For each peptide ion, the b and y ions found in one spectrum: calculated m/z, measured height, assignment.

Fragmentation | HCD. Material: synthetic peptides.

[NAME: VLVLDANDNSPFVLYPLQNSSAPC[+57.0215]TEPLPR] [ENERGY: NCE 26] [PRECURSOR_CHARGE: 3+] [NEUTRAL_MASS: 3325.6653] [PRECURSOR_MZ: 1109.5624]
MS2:
213.160 ... 11 <b2>
272.172 ... 19 <y2>
312.228 ... 14 <b3>
425.312 ... 2 <b4>
482.309 ... 30 <y4>
485.245 ... 21 <y8^2>
520.763 ... 2 <y9^2>
611.376 ... 9 <b6>
712.399 ... 6 <y6>
728.846 ... 3 <y13^2>
833.914 ... 74 <y15^2>
840.446 ... 5 <b8>
872.429 ... 3 <y7>
915.446 ... 31 <y16^2>
954.489 ... 6 <b9>
969.482 ... 100 <y8>
971.988 ... 3 <y17^2>
1040.519 ... 24 <y9>
1041.521 ... 31 <b10>
1127.551 ... 29 <y10>
1143.583 ... 3 <y20^2>
1214.583 ... 18 <y11>
1285.642 ... 20 <b12>
1328.626 ... 28 <y12>
1384.711 ... 16 <b13>
1456.685 ... 12 <y13>
1497.795 ... 15 <b14>
1569.769 ... 5 <y14>
1660.858 ... 14 <b15>
1666.822 ... 43 <y15>
1829.885 ... 5 <y16>
$$$$

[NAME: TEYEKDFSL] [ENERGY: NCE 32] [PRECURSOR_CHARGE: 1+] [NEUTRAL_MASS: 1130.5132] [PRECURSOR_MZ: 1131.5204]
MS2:
231.098 ... 74 <b2>
394.161 ... 49 <b3>
523.203 ... 36 <b4>
609.324 ... 55 <y5>
651.298 ... 6 <b5>
738.367 ... 18 <y6>
766.325 ... 100 <b6>
901.430 ... 17 <y7>
913.394 ... 46 <b7>
1000.426 ... 18 <b8>
$$$$

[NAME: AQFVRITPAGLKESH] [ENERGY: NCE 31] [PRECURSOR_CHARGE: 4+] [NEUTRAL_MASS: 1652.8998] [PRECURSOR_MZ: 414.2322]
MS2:
156.077 ... 100 <y1>
200.103 ... 23 <b2>
243.109 ... 23 <y2>
250.627 ... 9 <y4^2>
307.169 ... 3 <y5^2>
335.680 ... 12 <y6^2>
371.198 ... 5 <y7^2>
372.151 ... 14 <y3>
403.563 ... 3 <y11^3>
419.725 ... 28 <y8^2>
436.586 ... 11 <y12^3>
485.609 ... 84 <y13^3>
500.246 ... 34 <y4>
528.295 ... 4 <y14^3>
604.841 ... 3 <y11^2>
613.330 ... 6 <y5>
654.375 ... 8 <y12^2>
670.352 ... 24 <y6>
727.909 ... 3 <y13^2>
741.389 ... 13 <y7>
838.442 ... 13 <y8>
$$$$

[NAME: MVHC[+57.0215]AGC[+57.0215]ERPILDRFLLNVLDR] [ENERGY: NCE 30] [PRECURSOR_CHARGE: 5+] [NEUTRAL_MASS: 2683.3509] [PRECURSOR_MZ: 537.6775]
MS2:
175.119 ... 44 <y1>
290.146 ... 65 <y2>
368.175 ... 18 <b3>
403.230 ... 95 <y3>
502.298 ... 19 <y4>
551.223 ... 9 <b9^2>
573.343 ... 10 <y9^2>
614.957 ... 16 <b15^3>
616.341 ... 19 <y5>
623.695 ... 19 <y15^3>
630.857 ... 11 <y10^2>
652.652 ... 51 <b16^3>
677.039 ... 38 <y16^3>
687.399 ... 15 <y11^2>
690.346 ... 48 <b17^3>
696.046 ... 79 <y17^3>
719.725 ... 35 <y18^3>
728.361 ... 80 <b18^3>
761.383 ... 12 <b19^3>
773.068 ... 100 <y19^3>
792.467 ... 9 <y13^2>
818.755 ... 12 <y20^3>
$$$$

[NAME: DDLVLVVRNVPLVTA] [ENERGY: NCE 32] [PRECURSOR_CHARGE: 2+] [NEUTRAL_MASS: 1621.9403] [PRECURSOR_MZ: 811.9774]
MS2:
191.103 ... 43 <y2>
290.171 ... 13 <y3>
344.145 ... 75 <b3>
443.214 ... 37 <b4>
500.308 ... 29 <y5>
512.793 ... 9 <b9^2>
556.298 ... 21 <b5>
562.327 ... 10 <b10^2>
655.366 ... 11 <b6>
869.520 ... 10 <y8>
968.589 ... 25 <y9>
1024.579 ... 28 <b9>
1067.657 ... 19 <y10>
1123.647 ... 100 <b10>
1180.741 ... 39 <y11>
1333.784 ... 41 <b12>
1432.852 ... 22 <b13>
$$$$

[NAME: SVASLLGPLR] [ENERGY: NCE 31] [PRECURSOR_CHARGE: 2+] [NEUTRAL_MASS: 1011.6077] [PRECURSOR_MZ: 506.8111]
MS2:
175.119 ... 5 <y1>
187.108 ... 42 <b2>
258.145 ... 12 <b3>
278.184 ... 1 <y5^2>
334.726 ... 1 <y6^2>
345.177 ... 6 <b4>
385.256 ... 12 <y3>
442.277 ... 73 <y4>
458.261 ... 3 <b5>
555.361 ... 59 <y5>
571.345 ... 1 <b6>
668.445 ... 18 <y6>
755.477 ... 41 <y7>
826.515 ... 100 <y8>
$$$$

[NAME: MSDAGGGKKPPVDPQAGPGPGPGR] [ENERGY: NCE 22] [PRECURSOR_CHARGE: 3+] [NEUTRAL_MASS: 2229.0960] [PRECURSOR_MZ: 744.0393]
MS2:
334.107 ... 3 <b3>
405.144 ... 3 <b4>
495.759 ... 53 <y11^2>
620.803 ... 100 <b13^2>
637.342 ... 8 <y7>
694.363 ... 13 <y8>
699.860 ... 8 <y15^2>
733.359 ... 11 <b15^2>
765.400 ... 10 <y9>
768.877 ... 13 <b16^2>
797.388 ... 10 <b17^2>
832.398 ... 6 <b9>
913.487 ... 8 <y20^2>
990.512 ... 49 <y11>
1240.599 ... 20 <b13>
$$$$

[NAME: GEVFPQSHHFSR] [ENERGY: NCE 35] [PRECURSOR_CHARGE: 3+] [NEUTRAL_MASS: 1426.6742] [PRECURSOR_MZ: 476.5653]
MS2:
175.119 ... 16 <y1>
187.071 ... 35 <b2>
262.151 ... 7 <y2>
273.643 ... 2 <y4^2>
286.140 ... 17 <b3>
342.172 ... 4 <y5^2>
385.688 ... 5 <y6^2>
409.219 ... 11 <y3>
441.709 ... 3 <b8^2>
449.718 ... 9 <y7^2>
498.244 ... 100 <y8^2>
546.278 ... 17 <y4>
571.778 ... 29 <y9^2>
683.337 ... 13 <y5>
770.369 ... 23 <y6>
898.428 ... 11 <y7>
995.481 ... 11 <y8>
$$$$

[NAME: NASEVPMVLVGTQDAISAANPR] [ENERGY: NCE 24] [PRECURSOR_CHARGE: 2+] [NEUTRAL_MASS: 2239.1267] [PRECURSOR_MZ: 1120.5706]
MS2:
175.119 ... 3 <y1>
186.087 ... 6 <b2>
272.172 ... 23 <y2>
386.215 ... 10 <y3>
402.162 ... 44 <b4>
457.252 ... 5 <y4>
501.230 ... 47 <b5>
528.289 ... 7 <y5>
598.283 ... 3 <b6>
615.321 ... 22 <y6>
728.405 ... 8 <y7>
729.324 ... 7 <b7>
799.442 ... 8 <y8>
828.392 ... 24 <b8>
870.459 ... 56 <y17^2>
914.469 ... 11 <y9>
919.993 ... 10 <y18^2>
941.476 ... 23 <b9>
1040.544 ... 23 <b10>
1042.528 ... 5 <y10>
1097.566 ... 4 <b11>
1143.575 ... 14 <y11>
1200.597 ... 83 <y12>
1299.665 ... 32 <y13>
1412.749 ... 45 <y14>
1511.818 ... 10 <y15>
1625.820 ... 4 <b16>
1739.911 ... 100 <y17>
$$$$